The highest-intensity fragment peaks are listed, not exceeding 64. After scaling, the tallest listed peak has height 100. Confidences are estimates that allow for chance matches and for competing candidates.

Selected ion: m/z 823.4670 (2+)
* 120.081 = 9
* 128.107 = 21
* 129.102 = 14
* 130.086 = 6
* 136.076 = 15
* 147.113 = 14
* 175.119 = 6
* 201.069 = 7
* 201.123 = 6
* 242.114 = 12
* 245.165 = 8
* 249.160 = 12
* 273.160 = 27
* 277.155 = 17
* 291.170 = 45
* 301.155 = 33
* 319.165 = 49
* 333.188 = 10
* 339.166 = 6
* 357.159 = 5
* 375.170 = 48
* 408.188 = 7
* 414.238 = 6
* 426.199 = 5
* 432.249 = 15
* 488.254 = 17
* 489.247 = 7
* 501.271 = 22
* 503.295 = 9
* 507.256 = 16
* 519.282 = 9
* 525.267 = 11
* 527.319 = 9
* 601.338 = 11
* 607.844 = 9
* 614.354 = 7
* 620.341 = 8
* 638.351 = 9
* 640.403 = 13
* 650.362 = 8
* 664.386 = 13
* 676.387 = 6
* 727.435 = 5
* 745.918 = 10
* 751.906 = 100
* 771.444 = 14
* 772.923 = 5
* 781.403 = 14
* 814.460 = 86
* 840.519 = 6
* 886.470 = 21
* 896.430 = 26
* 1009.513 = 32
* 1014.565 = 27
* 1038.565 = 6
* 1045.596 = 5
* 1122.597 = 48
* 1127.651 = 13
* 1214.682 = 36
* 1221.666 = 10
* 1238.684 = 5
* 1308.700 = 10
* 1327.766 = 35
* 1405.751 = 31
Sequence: [+42.0106]-LYLSIKDGILLC[+125.0477]K
Est. probability: 80%
Interpreted peaks: 128.11 a1+ | 129.10 y1-H2O+ | 130.09 y1-NH3+ | 136.08 imm Y | 147.11 y1+ | 201.12 LS internal | 249.16 YL-CO internal | 277.16 YL internal | 291.17 a2+ | 301.16 b2-H2O+ | 319.17 b2+ | 357.16 y2-H2O+ | 375.17 y2+ | 414.24 b3-H2O+ | 432.25 b3+ | 488.25 y3+ | 501.27 b4-H2O+ | 519.28 b4+ | 601.34 y4+ | 607.84 y10++ | 614.35 b5-H2O+ | 664.39 y11++ | 745.92 y12++ | 771.44 y6+ | 814.46 precursor-H2O++ | 886.47 y7+ | 1014.57 y8+ | 1045.60 b9+ | 1127.65 y9+ | 1214.68 y10+ | 1327.77 y11+

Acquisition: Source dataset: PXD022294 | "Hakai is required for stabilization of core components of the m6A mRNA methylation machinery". The analysed material came from Drosophila melanogaster. Proteolysis was carried out with trypsin. Run on Q Exactive Plus, fragmented with HCD.